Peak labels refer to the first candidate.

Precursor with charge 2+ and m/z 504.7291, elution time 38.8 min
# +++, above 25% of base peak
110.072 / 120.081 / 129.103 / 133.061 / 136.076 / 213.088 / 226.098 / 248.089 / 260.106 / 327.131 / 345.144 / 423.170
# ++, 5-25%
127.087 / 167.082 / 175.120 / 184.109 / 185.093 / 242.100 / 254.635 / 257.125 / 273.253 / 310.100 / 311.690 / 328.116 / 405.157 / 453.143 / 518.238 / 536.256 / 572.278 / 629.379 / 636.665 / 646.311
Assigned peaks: {"y1+ +N": 133.061, "y2+ +D": 248.089, "y3+ +P": 345.144, "b2+ +QM": 260.106, "b3+ +Y": 423.170, "b4+ +I": 536.256, "y3-H2O+": 327.131, "y3-NH3+": 328.116, "b2-H2O+": 242.100, "b3-H2O+": 405.157, "b4-H2O+": 518.238, "b5-H2O+": 646.311, "internal-PD-CO": 185.093, "internal-PD": 213.088, "imm(Y)": 136.076}
Hits:
#1 QMYIQPDN (prob. 99%)
Modifications: none; Molecular formula: C43H65N11O15S; Precursor mass error: +5.4 ppm; Intensity explained: 58%; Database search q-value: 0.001; Source protein: F-actin-capping protein subunit beta (CAPZB, A0ABM5EKB7); Protein positions: 270-277; Organism: Pogona vitticeps; Neutral mass: 1007.444 Da; Order taken from the database: Q1-M2

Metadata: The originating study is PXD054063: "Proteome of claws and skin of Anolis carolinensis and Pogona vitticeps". The study's record names Anolis carolinensis and Pogona vitticeps. Sample conditions: material: back skin. The enzyme used for digestion was trypsin. Instrument and fragmentation method: Orbitrap Exploris 480, HCD.